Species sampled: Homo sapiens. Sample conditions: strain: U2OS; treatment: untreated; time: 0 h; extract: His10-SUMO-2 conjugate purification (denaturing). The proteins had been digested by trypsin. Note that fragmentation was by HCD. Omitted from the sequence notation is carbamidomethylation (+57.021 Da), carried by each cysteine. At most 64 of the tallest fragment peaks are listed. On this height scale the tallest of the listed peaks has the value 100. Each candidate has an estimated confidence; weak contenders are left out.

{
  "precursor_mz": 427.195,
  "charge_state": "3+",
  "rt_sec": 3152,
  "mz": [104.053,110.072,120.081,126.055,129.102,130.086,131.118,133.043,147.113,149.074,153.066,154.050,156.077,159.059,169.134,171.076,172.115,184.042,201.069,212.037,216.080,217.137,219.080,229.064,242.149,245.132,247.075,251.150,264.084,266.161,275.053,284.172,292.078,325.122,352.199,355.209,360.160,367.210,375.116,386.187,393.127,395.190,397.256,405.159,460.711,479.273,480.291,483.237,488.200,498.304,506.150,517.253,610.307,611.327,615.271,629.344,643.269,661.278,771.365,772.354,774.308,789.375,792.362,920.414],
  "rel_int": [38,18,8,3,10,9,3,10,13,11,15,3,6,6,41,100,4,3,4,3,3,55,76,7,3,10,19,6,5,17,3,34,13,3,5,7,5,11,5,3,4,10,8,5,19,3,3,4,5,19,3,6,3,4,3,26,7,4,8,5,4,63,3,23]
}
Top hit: DMIMCMTIHK (very high)
Matched intensity: 67%
Bond coverage: 8 of 9
Species: Homo sapiens
What each peak is:
104.05: M immonium
110.07: H immonium
129.10: y_1-H2O
130.09: y_1-NH3
133.04: C(cam) immonium
147.11: y_1
217.14: int. MI-CO
219.08: a_2
229.06: b_2-H2O
245.13: int. MI
247.08: b_2
251.15: int. IH
264.08: int. MC-CO
266.16: y_2-H2O
284.17: y_2
292.08: int. MC
352.20: int. TIH
360.16: b_3
375.12: int. CMT-H2O
386.19: y_6-H2O²⁺
393.13: int. CMT
395.19: y_6²⁺
397.26: y_3
460.71: y_7²⁺
480.29: y_4-H2O
483.24: int. MTIH
498.30: y_4
517.25: y_8²⁺
629.34: y_5
771.37: y_6-H2O
772.35: y_6-NH3
789.38: y_6
920.41: y_7